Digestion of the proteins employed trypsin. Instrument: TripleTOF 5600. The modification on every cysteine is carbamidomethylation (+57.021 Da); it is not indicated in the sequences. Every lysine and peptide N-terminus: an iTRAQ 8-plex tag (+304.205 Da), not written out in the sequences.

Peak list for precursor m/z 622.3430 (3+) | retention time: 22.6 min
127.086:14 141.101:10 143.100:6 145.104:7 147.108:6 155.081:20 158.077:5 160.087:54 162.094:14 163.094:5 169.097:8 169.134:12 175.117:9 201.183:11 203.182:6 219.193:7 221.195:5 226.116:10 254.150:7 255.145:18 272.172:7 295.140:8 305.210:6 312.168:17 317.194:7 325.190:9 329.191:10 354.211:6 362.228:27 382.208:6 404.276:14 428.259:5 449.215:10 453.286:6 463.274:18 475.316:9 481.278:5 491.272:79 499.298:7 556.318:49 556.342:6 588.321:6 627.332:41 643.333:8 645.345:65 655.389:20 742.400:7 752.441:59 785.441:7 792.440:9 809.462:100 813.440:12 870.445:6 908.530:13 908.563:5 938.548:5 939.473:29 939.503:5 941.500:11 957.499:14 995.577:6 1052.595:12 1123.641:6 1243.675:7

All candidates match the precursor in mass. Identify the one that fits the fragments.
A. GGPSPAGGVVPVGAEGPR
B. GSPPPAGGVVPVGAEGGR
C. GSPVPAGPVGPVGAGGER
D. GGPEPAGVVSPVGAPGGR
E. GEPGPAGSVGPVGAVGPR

E. The b and y ions that match come to 4 for A, 3 for B, 3 for C, 8 for D and 20 for E.

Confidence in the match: 99%
Fragment annotation:
PG-CO internal: 127.086
PA-CO internal: 141.101
PG internal: 155.081
PA internal: 169.097
y1: 175.117
GPA internal: 226.116
VGP internal: 254.150
y2-NH3: 255.145
y2: 272.172
intact tag: 305.210
y3-NH3: 312.168
y3: 329.191
b1: 362.228
y4: 428.259
a2: 463.274
PVGAVG internal: 481.278
b2: 491.272
y5: 499.298
y6: 556.318
b3: 588.321
b4-H2O: 627.332
b4: 645.345
y7: 655.389
b5: 742.400
y8: 752.441
a6: 785.441
y9-NH3: 792.440
y9: 809.462
b6: 813.440
y10: 908.530
b8-H2O: 939.473
b8: 957.499
y11: 995.577
y12: 1052.595
y13: 1123.641